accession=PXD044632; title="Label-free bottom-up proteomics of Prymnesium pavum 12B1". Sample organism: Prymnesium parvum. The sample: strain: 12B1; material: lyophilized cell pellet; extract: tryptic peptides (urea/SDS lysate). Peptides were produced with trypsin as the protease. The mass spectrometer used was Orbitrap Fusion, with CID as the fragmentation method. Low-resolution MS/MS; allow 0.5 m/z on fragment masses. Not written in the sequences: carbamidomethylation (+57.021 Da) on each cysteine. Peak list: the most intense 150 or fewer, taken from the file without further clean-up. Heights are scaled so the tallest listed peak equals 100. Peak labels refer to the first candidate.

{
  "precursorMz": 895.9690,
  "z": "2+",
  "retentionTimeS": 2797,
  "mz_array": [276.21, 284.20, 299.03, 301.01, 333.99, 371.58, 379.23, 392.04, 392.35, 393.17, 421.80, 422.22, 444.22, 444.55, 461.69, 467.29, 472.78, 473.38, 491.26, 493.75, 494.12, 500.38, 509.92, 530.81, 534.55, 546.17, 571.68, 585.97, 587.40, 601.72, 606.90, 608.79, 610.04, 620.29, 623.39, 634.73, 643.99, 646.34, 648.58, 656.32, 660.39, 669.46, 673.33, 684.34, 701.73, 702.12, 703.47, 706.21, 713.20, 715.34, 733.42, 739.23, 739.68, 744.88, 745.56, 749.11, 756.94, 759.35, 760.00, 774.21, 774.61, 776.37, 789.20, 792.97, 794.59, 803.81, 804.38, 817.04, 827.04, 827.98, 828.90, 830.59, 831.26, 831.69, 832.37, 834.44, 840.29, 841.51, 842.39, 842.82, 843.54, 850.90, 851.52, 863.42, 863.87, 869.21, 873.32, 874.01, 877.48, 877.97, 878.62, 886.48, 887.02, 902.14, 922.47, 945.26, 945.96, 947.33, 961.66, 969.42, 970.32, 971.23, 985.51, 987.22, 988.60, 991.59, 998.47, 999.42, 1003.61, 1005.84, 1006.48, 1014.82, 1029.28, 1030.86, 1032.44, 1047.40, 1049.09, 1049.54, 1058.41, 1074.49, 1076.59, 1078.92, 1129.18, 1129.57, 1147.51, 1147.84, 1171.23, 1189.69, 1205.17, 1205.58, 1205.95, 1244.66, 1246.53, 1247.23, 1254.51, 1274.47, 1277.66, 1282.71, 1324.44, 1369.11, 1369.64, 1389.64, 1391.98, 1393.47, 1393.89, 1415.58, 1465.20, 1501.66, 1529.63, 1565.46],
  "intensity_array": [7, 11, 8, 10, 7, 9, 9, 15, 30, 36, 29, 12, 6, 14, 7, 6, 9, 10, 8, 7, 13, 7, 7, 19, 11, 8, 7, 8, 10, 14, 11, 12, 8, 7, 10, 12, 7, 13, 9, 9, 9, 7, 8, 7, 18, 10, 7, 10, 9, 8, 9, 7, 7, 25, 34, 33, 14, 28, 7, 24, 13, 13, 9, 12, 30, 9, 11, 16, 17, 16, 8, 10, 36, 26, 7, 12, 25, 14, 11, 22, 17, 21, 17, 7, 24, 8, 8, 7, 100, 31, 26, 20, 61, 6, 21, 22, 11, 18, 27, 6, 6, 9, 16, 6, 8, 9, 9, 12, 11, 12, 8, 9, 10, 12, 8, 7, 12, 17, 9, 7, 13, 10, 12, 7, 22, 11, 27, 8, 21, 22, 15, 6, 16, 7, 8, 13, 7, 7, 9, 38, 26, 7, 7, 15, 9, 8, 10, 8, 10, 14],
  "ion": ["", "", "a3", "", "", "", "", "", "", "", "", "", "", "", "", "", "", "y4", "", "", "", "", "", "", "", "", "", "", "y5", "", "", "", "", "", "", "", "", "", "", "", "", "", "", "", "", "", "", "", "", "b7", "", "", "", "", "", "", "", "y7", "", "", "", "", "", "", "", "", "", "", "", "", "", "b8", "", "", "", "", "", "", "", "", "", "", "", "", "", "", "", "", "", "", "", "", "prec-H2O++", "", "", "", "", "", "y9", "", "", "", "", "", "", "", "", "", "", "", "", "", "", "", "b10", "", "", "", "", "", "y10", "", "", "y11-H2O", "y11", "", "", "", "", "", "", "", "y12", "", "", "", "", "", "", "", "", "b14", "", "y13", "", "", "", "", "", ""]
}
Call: KPTAFVADTTTANAQVR
Conf.: 0.99
Modified residues: none
Calculated mass: 1789.9323 Da
Precursor mass error: -4.9 ppm
Intensity explained: 12%
Bond coverage: 9 of 16
Observed mass: 1789.923 Da
Order taken from the database: K1-A4, T11-A12, Q15-R17